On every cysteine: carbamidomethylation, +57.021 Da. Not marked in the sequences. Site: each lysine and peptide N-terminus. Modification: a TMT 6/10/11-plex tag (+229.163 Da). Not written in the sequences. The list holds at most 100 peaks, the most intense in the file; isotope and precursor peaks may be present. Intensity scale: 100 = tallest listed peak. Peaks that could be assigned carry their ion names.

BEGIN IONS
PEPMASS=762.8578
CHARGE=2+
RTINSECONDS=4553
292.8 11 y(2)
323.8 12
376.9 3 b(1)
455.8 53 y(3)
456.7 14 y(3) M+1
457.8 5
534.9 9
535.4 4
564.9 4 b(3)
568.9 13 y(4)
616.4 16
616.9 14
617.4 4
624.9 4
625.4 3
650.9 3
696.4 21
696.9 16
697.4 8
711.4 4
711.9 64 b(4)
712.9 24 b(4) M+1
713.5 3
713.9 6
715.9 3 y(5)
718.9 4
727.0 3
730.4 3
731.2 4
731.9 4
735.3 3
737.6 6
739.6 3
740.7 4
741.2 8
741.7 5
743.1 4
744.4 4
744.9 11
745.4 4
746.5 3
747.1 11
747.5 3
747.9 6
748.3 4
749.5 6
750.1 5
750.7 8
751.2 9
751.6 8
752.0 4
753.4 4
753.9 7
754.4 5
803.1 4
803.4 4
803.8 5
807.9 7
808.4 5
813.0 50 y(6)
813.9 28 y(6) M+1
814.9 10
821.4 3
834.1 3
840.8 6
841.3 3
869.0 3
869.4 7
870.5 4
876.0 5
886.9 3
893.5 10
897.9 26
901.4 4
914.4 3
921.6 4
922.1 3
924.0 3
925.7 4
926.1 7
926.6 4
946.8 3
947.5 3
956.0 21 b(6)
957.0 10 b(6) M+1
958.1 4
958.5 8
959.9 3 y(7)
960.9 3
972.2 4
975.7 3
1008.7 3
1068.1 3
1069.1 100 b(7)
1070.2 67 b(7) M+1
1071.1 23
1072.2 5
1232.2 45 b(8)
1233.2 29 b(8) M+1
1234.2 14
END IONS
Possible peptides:
1. FSTM[Oxidation]PFIYCN [0.45]
2. FSTM[Oxidation]PFLYCN [0.45]

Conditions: Sample: Homo sapiens. Conditions of this sample: material: lens capsule; fraction: 29% acetonitrile elution step. enzyme=trypsin. Spectra from Orbitrap Fusion, fragmentation method CID. Fragment masses are of low resolution, good to about 0.5 m/z.